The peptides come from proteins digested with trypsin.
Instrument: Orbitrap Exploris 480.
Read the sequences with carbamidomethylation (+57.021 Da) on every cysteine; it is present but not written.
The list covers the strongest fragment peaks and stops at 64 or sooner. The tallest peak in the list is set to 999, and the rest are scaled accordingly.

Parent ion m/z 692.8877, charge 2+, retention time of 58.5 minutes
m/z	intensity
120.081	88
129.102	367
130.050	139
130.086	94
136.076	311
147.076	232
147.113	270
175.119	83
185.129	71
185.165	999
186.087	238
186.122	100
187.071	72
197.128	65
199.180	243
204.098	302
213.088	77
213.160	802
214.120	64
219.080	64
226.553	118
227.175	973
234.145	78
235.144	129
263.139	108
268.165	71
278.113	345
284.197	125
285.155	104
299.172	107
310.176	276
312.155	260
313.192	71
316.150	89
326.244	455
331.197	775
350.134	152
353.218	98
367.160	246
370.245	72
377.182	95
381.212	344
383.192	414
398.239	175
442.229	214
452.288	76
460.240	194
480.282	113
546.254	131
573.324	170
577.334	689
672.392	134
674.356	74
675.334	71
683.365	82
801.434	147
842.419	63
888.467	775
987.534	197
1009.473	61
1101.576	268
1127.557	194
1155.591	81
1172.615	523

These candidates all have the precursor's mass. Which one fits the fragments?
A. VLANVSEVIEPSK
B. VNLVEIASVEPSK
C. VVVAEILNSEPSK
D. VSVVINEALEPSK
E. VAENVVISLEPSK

A, sequence VLANVSEVIEPSK.

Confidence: near certain
Peak labels: a2 (185.17), b2 (213.16), y3 (331.20), y8 (888.47), y11 (1172.62), y1-H2O (129.10), b4-NH3 (381.21), y1 (147.11), y10 (1101.58), internal-AN (186.09), y4-H2O (442.23), y9 (987.53), y4 (460.24), b4 (398.24), y5 (573.32), y7 (801.43), y6 (672.39), b3 (284.20), b5-NH3 (480.28), internal-LAN (299.17), internal-ANV (285.16), internal-NV-CO (186.12), y1-NH3 (130.09), internal-VSE (316.15), y11-NH3 (1155.59), y2 (234.15), a4 (370.25), internal-LA (185.13), internal-NV (214.12)